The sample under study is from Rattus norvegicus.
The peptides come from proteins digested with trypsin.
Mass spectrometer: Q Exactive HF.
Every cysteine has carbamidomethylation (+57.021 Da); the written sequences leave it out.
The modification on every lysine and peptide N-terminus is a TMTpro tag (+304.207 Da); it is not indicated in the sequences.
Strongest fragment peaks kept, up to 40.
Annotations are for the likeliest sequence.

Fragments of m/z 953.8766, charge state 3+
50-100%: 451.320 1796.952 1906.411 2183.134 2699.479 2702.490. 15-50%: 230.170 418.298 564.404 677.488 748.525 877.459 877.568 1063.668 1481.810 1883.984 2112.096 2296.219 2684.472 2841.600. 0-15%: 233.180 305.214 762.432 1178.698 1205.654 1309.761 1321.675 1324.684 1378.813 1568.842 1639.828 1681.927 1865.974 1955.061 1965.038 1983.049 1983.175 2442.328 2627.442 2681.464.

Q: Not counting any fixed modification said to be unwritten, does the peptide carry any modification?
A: No.

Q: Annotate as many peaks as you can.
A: 451.320 (y1); 564.404 (y2); 677.488 (y3); 748.525 (y4); 877.568 (y5); 1063.668 (y7); 1178.698 (y8); 1378.813 (y10); 1983.175 (y13); 2442.328 (y17); 418.298 (b1); 762.432 (b4); 877.459 (b5); 1309.761 (b6); 1481.810 (b8); 1568.842 (b9); 1681.927 (b10); 1796.952 (b11); 1883.984 (b12); 1983.049 (b13); 2112.096 (b14); 2183.134 (b15); 2296.219 (b16); 1865.974 (b12-H2O); 1965.038 (b13-H2O); 1955.061 (a13); 305.214 (cleaved tag)

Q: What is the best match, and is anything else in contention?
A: {"LNTEDKGDSLDSVEALIK": "99%"}